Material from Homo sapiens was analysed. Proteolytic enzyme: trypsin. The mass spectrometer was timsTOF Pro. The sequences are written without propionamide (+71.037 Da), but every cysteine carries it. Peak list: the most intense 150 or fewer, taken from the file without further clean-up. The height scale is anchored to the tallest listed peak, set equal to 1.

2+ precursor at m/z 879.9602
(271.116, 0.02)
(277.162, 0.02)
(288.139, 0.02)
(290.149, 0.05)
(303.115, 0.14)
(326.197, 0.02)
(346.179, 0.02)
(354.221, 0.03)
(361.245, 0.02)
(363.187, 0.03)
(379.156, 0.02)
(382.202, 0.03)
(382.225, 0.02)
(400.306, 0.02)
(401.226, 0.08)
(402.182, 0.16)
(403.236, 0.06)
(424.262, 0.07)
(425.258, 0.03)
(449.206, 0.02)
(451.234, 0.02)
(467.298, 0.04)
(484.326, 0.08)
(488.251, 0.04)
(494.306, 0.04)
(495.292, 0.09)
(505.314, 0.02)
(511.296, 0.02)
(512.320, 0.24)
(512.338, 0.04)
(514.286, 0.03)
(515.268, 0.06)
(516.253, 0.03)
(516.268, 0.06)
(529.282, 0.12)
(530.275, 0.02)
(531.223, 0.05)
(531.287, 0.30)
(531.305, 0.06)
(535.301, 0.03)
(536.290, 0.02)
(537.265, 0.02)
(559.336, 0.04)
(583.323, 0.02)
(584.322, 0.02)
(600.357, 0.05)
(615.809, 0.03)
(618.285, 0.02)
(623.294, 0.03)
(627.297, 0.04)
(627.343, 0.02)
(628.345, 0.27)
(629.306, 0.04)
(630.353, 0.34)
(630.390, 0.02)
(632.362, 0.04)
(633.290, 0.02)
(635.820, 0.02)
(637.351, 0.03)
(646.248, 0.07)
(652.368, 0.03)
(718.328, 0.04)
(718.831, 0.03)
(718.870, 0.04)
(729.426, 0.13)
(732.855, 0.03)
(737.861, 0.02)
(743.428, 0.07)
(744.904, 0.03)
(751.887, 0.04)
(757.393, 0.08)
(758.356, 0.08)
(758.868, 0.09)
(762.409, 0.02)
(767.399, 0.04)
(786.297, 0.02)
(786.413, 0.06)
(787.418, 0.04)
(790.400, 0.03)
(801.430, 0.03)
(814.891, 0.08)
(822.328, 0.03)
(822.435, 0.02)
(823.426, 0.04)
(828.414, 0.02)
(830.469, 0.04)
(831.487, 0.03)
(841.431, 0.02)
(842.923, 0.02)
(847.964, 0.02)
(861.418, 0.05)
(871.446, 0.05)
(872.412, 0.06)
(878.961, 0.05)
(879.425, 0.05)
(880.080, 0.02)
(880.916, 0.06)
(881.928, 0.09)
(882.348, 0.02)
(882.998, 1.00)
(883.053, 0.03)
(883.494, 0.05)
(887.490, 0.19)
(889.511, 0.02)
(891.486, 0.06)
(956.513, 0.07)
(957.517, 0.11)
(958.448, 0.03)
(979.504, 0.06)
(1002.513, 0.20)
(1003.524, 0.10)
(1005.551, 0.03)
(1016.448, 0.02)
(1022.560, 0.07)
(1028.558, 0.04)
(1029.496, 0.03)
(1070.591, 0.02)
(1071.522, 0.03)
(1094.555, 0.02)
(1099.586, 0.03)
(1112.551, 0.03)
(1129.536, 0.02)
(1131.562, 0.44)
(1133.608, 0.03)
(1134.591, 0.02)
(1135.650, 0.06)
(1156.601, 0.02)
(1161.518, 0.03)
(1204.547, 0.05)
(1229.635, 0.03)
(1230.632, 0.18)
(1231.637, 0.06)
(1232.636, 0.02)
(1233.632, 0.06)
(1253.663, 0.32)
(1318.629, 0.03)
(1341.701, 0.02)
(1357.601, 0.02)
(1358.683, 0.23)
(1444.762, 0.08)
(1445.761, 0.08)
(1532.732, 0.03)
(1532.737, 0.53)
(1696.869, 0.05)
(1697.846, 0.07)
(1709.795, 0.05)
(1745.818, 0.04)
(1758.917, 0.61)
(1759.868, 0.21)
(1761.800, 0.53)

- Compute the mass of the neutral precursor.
  It comes to 1757.906 Da, via (m/z − 1.00728) × 2.

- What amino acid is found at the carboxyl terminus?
  Arginine, i.e. R.

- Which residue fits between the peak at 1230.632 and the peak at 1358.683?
  Peak-to-peak difference 128.051; matches glutamine (Q), residue mass 128.059.

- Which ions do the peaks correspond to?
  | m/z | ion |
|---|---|
| 1532.74 | y13 |
| 1131.56 | y10 |
| 630.35 | y5 |
| 531.29 | y4 |
| 628.35 | b5 |
| 1358.68 | y12 |
| 1002.51 | y9 |
| 887.49 | y8 |
| 1230.63 | y11 |
| 402.18 | internal CQV |
| 729.43 | y6 |
| 529.28 | b4 |
| 1003.52 | y9 13C |
| 758.36 | y13-NH3 2+ |
| 814.89 | y14-NH3 2+ |
| 757.39 | b6 |
| 401.23 | b3 |
| 403.24 | y3 |
| 1231.64 | y11 13C |
| 872.41 | b7 |
| 600.36 | a5 |
| 871.45 | p-NH3 2+ |
| 531.22 | internal CQVE |
| 290.15 | y2 |
| 823.43 | y14 2+ |
| 830.47 | y7 |
| 1112.55 | b10-NH3 |
| 615.81 | y11 2+ |
| 1129.54 | b10 |
| 1232.64 | y11 13C2 |

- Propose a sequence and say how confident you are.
  - ILCQVEDGTVVQLDR (prob. 0.99)

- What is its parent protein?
  Diacylglycerol kinase iota (DGKI, O75912), residues 485 to 499.

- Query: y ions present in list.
  y2, y3, y4, y5, y6, y7, y8, y9, y10, y11, y12, y13 and y14.

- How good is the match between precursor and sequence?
  That is an error of +4.4 ppm, since the calculated m/z is 879.9564.

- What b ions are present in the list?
  b3, b4, b5, b6, b7 and b10.